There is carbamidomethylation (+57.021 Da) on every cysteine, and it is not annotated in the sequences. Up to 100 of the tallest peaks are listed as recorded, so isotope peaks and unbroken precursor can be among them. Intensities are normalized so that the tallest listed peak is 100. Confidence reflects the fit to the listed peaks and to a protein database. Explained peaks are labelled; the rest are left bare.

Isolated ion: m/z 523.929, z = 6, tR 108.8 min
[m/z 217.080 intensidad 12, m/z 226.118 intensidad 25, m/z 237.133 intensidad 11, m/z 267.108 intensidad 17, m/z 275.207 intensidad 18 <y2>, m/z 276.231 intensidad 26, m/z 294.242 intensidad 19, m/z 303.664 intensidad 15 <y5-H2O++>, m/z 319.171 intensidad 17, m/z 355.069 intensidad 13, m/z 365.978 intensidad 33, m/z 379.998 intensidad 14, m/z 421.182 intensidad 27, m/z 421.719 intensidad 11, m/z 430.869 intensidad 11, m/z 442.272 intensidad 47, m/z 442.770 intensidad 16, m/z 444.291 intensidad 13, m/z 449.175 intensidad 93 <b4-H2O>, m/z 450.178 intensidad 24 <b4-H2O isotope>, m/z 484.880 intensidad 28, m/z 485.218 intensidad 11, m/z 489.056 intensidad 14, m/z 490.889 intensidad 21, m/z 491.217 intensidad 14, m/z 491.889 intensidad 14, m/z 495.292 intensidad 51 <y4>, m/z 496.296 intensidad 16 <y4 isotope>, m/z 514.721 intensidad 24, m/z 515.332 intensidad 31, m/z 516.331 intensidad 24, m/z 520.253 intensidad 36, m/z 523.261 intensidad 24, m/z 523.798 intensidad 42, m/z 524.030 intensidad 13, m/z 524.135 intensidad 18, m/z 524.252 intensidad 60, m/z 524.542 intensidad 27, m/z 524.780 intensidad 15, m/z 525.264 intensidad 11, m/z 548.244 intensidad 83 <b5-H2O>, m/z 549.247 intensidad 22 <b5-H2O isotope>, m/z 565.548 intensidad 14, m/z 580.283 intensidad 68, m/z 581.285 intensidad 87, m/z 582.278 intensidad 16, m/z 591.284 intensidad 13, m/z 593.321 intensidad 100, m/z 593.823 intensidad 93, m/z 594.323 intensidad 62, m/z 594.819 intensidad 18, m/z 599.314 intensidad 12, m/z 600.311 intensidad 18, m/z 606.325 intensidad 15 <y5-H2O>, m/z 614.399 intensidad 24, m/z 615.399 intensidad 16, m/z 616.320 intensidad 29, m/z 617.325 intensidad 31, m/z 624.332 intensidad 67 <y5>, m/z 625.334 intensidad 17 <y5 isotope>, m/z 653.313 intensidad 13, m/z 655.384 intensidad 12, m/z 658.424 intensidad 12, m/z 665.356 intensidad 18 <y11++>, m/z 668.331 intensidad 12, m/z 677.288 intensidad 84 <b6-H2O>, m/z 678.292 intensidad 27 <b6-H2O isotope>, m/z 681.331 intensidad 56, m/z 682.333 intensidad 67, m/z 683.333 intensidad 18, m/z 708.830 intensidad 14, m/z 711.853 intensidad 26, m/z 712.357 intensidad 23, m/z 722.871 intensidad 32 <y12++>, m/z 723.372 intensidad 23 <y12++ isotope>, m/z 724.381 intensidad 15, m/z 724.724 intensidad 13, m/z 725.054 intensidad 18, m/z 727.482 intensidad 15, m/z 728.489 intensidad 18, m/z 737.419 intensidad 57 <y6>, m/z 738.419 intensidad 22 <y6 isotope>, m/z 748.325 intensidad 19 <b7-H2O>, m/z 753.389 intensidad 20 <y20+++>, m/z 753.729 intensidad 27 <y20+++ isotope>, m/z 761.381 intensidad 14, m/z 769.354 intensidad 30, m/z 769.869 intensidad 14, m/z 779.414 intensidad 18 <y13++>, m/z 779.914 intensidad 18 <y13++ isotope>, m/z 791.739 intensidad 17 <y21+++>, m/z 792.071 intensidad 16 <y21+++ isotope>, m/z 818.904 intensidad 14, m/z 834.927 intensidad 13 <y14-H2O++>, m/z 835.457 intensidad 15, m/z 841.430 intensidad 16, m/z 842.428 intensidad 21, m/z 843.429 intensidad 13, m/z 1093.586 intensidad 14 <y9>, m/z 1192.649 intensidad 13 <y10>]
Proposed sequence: EAEHVEADSGRLASELDHVQEVLEGYKK (confidence 90%)
Mods: none
Molecular formula: C134H212N38O49
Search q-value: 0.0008
Measured neutral mass: 3137.530 Da
Residues whose order the peaks leave open: E1-A7, S9-E15, Q20-V22, G25-Y26

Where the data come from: The study's record names Homo sapiens and Mus musculus. The proteins underwent trypsin digestion. Spectra from Q Exactive.